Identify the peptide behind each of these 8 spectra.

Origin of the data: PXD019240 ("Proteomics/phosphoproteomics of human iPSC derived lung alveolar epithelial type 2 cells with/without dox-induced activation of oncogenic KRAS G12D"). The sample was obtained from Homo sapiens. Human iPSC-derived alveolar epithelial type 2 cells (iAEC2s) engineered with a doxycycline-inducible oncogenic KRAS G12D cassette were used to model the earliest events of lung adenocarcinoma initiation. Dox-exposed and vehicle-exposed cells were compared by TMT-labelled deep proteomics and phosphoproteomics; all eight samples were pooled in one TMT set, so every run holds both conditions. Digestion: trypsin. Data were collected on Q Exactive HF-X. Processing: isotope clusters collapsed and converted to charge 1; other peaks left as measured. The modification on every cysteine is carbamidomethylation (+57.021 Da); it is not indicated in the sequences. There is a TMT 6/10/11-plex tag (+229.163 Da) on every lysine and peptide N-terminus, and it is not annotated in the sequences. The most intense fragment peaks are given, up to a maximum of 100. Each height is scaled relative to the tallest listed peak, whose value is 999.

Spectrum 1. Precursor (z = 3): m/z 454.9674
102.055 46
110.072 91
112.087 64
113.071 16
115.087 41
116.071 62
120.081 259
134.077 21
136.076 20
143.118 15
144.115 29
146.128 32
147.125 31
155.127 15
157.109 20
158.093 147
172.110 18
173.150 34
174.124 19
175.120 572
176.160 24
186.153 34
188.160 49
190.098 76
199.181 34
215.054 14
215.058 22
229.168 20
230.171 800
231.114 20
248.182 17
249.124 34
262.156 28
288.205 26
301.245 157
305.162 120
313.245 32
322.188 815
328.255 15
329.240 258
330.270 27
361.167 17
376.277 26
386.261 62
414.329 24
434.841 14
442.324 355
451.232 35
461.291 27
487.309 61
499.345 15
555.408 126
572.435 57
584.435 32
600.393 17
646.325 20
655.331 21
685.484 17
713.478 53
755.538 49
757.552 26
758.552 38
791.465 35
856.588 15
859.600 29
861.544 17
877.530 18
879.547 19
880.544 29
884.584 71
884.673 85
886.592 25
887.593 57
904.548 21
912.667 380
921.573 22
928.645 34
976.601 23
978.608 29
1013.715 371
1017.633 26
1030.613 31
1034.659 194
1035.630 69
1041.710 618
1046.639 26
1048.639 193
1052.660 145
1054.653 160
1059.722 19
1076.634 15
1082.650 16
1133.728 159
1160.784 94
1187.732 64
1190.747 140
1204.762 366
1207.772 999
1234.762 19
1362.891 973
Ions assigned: 175.120 -> y_1 | 322.188 -> y_2 | 451.232 -> y_3 | 921.573 -> y_5 | 461.291 -> y_5++ | 1034.659 -> y_6 | 329.240 -> b_1 | 442.324 -> b_2 | 555.408 -> b_3 | 912.667 -> b_4 | 1041.710 -> b_5 | 157.109 -> y_1-H2O | 158.093 -> y_1-NH3 | 305.162 -> y_2-NH3 | 791.465 -> y_4-NH3 | 904.548 -> y_5-NH3 | 1017.633 -> y_6-NH3 | 301.245 -> a_1 | 414.329 -> a_2 | 884.673 -> a_4 | 1013.715 -> a_5 | 1362.891 -> prec | 584.435 -> int. LIK | 600.393 -> int. IKE | 713.478 -> int. LIKE | 102.055 -> E immonium | 112.087 -> R-NH3 immonium | 120.081 -> F immonium | 230.171 -> whole tag
Likeliest peptide: VLIKEFR
Estimated confidence: confident
Modified residues: only the fixed ones; Calculated monoisotopic mass: 1361.8801 Da; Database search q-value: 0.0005

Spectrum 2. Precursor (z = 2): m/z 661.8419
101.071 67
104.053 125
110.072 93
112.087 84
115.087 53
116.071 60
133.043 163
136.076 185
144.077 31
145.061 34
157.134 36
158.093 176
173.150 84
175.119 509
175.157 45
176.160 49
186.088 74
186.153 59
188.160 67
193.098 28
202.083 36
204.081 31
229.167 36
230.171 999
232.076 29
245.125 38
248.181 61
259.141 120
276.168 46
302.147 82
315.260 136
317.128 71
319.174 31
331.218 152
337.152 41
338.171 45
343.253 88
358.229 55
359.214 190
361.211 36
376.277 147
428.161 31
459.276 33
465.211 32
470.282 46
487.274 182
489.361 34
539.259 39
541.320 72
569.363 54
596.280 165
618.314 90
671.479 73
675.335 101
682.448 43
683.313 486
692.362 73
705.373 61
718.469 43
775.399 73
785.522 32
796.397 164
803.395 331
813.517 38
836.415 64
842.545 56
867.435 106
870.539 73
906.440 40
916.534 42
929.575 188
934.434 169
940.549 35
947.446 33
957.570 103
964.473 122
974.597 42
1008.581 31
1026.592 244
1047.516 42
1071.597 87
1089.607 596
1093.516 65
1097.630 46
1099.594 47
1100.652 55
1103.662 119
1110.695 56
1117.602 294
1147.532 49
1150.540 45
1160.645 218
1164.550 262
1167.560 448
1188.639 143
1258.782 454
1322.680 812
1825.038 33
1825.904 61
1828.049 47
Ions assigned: 175.119 -> y_1 | 276.168 -> y_2 | 705.373 -> y_6 | 836.415 -> y_7 | 964.473 -> y_8 | 359.214 -> b_1 | 487.274 -> b_2 | 618.314 -> b_3 | 675.335 -> b_4 | 803.395 -> b_5 | 934.434 -> b_6 | 1047.516 -> b_7 | 158.093 -> y_1-NH3 | 259.141 -> y_2-NH3 | 947.446 -> y_8-NH3 | 331.218 -> a_1 | 459.276 -> a_2 | 775.399 -> a_5 | 906.440 -> a_6 | 1322.680 -> prec | 317.128 -> int. QMG | 101.071 -> Q immonium | 104.053 -> M immonium | 112.087 -> R-NH3 immonium | 230.171 -> whole tag
Likeliest peptide: EQMGQMLTR
Estimated confidence: confident
Modified residues: only the fixed ones; Calculated monoisotopic mass: 1321.6685 Da; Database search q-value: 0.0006

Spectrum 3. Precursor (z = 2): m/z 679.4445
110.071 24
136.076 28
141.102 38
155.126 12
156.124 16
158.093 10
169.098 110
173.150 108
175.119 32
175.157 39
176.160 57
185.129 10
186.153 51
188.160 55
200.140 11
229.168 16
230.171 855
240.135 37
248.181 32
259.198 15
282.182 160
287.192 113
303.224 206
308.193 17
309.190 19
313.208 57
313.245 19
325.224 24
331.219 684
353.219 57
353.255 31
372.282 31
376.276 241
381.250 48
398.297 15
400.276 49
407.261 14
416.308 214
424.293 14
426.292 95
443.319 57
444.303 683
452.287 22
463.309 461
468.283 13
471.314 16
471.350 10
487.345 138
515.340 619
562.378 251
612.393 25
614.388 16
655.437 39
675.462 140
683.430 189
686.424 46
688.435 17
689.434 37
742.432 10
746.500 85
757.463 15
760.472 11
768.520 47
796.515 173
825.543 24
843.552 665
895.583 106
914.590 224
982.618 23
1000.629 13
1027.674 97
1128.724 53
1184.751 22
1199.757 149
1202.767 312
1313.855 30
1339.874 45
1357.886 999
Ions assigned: 376.276 -> y_1 | 463.309 -> y_2 | 562.378 -> y_3 | 675.462 -> y_4 | 746.500 -> y_5 | 843.552 -> y_6 | 914.590 -> y_7 | 1027.674 -> y_8 | 331.219 -> b_1 | 444.303 -> b_2 | 515.340 -> b_3 | 612.393 -> b_4 | 683.430 -> b_5 | 796.515 -> b_6 | 895.583 -> b_7 | 982.618 -> b_8 | 825.543 -> y_6-H2O | 426.292 -> b_2-H2O | 303.224 -> a_1 | 416.308 -> a_2 | 487.345 -> a_3 | 655.437 -> a_5 | 768.520 -> a_6 | 1357.886 -> prec | 141.102 -> int. AP-CO | 169.098 -> int. AP | 185.129 -> int. IA | 240.135 -> int. APA | 282.182 -> int. IAP | 353.219 -> int. IAPA | 381.250 -> int. PALV | 468.283 -> int. PALVS | 230.171 -> whole tag
Likeliest peptide: TIAPALVSK
Estimated confidence: confident
Modified residues: only the fixed ones; Calculated monoisotopic mass: 1356.8746 Da; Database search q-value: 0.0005

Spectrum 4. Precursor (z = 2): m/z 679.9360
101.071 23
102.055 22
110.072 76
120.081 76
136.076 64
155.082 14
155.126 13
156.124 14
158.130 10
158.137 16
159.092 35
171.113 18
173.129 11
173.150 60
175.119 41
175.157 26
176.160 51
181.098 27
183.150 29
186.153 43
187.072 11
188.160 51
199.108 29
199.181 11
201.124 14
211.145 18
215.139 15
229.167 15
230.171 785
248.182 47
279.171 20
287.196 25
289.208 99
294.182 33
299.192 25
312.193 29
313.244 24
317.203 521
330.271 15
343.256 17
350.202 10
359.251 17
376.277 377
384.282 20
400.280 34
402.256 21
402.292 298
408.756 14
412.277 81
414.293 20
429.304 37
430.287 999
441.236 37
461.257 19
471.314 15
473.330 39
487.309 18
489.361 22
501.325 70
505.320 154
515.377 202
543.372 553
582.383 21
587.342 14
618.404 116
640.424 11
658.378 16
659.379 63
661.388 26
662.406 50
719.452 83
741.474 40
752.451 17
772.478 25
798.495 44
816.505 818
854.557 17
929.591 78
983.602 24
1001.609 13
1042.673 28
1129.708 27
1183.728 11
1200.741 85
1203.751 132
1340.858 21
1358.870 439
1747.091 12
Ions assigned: 376.277 -> y_1 | 505.320 -> y_2 | 618.404 -> y_3 | 719.452 -> y_4 | 816.505 -> y_5 | 408.756 -> y_5++ | 929.591 -> y_6 | 1042.673 -> y_7 | 317.203 -> b_1 | 430.287 -> b_2 | 543.372 -> b_3 | 640.424 -> b_4 | 741.474 -> b_5 | 854.557 -> b_6 | 983.602 -> b_7 | 359.251 -> y_1-NH3 | 487.309 -> y_2-H2O | 798.495 -> y_5-H2O | 412.277 -> b_2-H2O | 289.208 -> a_1 | 402.292 -> a_2 | 515.377 -> a_3 | 1358.870 -> prec | 171.113 -> int. PT-CO | 181.098 -> int. PT-H2O | 183.150 -> int. IP-CO | 199.108 -> int. PT | 211.145 -> int. IP | 215.139 -> int. TL | 294.182 -> int. IPT-H2O | 312.193 -> int. IPT | 441.236 -> int. PTLE | 102.055 -> E immonium | 230.171 -> whole tag
Likeliest peptide: SLIPTLEK
Estimated confidence: fairly confident
Other possibilities: SLLPTLEK (doubtful)
Modified residues: only the fixed ones; Calculated monoisotopic mass: 1357.8586 Da

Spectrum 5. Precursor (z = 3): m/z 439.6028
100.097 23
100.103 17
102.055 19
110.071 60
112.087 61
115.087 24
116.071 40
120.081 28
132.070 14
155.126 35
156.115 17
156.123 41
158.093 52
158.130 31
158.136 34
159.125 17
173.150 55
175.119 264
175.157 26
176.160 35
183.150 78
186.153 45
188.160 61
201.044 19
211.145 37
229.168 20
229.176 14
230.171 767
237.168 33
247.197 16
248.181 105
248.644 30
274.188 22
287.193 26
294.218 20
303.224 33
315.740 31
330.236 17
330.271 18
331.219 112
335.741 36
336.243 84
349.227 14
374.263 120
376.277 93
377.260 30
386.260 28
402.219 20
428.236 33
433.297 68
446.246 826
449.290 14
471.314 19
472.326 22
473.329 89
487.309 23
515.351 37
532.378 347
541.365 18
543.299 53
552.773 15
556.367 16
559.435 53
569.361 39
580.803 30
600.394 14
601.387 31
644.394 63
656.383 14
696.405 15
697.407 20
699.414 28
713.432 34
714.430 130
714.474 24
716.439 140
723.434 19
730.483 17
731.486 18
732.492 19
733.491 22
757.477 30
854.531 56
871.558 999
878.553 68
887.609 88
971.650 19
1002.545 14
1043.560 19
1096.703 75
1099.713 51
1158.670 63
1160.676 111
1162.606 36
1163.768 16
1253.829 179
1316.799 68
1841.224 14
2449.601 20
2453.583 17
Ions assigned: 175.119 -> y_1 | 532.378 -> y_2 | 871.558 -> y_5 | 331.219 -> b_1 | 446.246 -> b_2 | 543.299 -> b_3 | 656.383 -> b_4 | 158.093 -> y_1-NH3 | 515.351 -> y_2-NH3 | 644.394 -> y_3-NH3 | 757.477 -> y_4-NH3 | 854.531 -> y_5-NH3 | 428.236 -> b_2-H2O | 303.224 -> a_1 | 1316.799 -> prec | 183.150 -> int. PL-CO | 211.145 -> int. PL | 487.309 -> int. EK | 600.394 -> int. LEK | 102.055 -> E immonium | 112.087 -> R-NH3 immonium | 230.171 -> whole tag
Likeliest peptide: TDPLEKR
Estimated confidence: confident
Modified residues: only the fixed ones; Calculated monoisotopic mass: 1315.7865 Da; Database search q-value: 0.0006

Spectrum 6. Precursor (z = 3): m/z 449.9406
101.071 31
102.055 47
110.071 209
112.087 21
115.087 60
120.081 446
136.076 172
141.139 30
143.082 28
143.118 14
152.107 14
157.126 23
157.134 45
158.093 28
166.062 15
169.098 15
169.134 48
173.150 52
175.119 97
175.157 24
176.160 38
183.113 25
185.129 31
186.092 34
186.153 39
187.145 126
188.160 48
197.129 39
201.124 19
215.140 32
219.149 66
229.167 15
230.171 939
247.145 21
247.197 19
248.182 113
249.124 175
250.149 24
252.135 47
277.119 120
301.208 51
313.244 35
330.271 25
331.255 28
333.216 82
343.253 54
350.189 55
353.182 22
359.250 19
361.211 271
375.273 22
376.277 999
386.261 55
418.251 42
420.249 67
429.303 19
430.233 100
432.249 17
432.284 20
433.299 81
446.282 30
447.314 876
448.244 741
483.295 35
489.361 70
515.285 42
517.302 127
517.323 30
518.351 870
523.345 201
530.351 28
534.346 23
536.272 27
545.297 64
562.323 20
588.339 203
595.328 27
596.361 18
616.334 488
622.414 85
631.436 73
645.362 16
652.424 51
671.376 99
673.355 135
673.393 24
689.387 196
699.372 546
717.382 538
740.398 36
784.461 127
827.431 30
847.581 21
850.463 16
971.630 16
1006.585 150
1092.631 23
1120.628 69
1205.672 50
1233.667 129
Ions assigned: 376.277 -> y_1 | 447.314 -> y_2 | 518.351 -> y_3 | 631.436 -> y_4 | 361.211 -> b_1 | 448.244 -> b_2 | 545.297 -> b_3 | 616.334 -> b_4 | 717.382 -> b_5 | 359.250 -> y_1-NH3 | 429.303 -> y_2-H2O | 430.233 -> b_2-H2O | 699.372 -> b_5-H2O | 333.216 -> a_1 | 420.249 -> a_2 | 517.302 -> a_3 | 588.339 -> a_4 | 689.387 -> a_5 | 115.087 -> int. AA-CO | 143.082 -> int. AA | 157.134 -> int. IA-CO | 169.098 -> int. PA | 185.129 -> int. IA | 187.145 -> int. TI-CO | 197.129 -> int. TI-H2O | 215.140 -> int. TI | 230.171 -> whole tag
Likeliest peptide: MSPATIAAK
Estimated confidence: confident
Modified residues: only the fixed ones; Calculated monoisotopic mass: 1346.7998 Da; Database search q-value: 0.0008

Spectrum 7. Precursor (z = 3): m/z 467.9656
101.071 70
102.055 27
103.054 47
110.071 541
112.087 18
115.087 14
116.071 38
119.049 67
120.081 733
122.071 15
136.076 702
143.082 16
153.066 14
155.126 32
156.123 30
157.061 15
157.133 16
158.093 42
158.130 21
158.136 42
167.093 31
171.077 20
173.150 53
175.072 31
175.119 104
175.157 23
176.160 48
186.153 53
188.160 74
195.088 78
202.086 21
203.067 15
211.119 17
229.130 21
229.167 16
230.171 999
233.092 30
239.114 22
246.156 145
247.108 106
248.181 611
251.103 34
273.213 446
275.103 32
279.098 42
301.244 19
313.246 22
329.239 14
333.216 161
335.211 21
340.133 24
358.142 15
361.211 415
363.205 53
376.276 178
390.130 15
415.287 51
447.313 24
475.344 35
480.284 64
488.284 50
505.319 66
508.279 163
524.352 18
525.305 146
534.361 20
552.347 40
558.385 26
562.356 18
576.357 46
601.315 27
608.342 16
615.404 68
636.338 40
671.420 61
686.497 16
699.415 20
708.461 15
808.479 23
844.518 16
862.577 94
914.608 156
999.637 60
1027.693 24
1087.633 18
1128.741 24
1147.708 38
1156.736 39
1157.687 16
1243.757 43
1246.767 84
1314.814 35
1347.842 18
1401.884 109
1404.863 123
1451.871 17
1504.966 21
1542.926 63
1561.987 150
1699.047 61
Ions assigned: 175.119 -> y_1 | 246.156 -> y_2 | 488.284 -> y_4 | 329.239 -> b_1 | 686.497 -> b_2 | 914.608 -> b_4 | 1027.693 -> b_5 | 1156.736 -> b_6 | 158.093 -> y_1-NH3 | 229.130 -> y_2-NH3 | 301.244 -> a_1 | 1128.741 -> a_6 | 1401.884 -> prec | 102.055 -> E immonium | 112.087 -> R-NH3 immonium | 230.171 -> whole tag
Likeliest peptide: VKLDLEAR
Estimated confidence: fairly confident
Modified residues: only the fixed ones; Calculated monoisotopic mass: 1400.8757 Da; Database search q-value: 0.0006

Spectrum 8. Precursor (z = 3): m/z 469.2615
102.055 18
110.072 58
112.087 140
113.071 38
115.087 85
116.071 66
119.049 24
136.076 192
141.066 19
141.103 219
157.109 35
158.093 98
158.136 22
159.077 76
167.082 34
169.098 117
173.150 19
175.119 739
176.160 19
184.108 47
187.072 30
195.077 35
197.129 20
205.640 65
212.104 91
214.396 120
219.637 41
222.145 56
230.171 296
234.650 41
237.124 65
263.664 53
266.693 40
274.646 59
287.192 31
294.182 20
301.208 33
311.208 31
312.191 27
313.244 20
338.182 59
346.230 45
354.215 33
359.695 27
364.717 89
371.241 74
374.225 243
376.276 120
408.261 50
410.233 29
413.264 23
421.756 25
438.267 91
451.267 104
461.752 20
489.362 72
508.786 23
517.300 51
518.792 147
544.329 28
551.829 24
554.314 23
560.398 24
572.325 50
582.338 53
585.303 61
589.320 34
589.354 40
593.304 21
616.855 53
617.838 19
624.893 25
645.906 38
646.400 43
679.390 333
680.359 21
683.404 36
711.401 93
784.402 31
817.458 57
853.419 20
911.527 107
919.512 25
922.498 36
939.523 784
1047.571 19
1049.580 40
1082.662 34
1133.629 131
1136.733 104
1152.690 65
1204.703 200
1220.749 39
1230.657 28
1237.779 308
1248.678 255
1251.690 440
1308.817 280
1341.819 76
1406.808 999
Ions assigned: 376.276 -> y_1 | 489.362 -> y_2 | 560.398 -> y_3 | 301.208 -> b_1 | 438.267 -> b_2 | 219.637 -> b_2++ | 585.303 -> b_3 | 853.419 -> b_6-CH4SO | 110.072 -> H immonium | 230.171 -> whole tag
Likeliest peptide: AHM[Oxidation]M[Oxidation]NAIK
Estimated confidence: fairly confident
Modified residues: oxidation on M3 and oxidation on M4; Calculated monoisotopic mass: 1404.7623 Da; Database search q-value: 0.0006